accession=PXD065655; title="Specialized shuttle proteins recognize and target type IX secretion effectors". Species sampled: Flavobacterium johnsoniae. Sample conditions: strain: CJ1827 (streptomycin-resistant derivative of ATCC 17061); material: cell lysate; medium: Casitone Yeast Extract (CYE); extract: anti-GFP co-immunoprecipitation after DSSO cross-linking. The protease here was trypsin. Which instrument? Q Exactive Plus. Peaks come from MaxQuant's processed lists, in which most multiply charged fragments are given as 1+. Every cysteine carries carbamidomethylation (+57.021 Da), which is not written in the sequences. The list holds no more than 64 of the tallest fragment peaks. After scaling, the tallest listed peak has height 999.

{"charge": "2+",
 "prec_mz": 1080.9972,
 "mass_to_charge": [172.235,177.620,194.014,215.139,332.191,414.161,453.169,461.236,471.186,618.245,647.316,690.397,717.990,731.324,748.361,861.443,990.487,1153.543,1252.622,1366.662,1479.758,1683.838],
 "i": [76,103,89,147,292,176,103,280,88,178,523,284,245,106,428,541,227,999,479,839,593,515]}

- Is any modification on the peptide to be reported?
  Yes (oxidation on M3).

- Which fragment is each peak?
  y3 +GQK (332.19) | y4 +E (461.24) | y5 +W (647.32) | y6 +T (748.36) | y7 +L (861.44) | y8 +E (990.49) | y9 +Y (1153.54) | y10 +V (1252.62) | y11 +N (1366.66) | y12 +L (1479.76) | y14 +GF (1683.84) | y6-NH3 (731.32) | b5-CH4SO (414.16) | b6-CH4SO (471.19) | internal LT (215.14)

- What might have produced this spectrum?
  SDM(ox)GAGFLNVYELTWEGQK
Confidence: secure, 99%
Alternatives: none in contention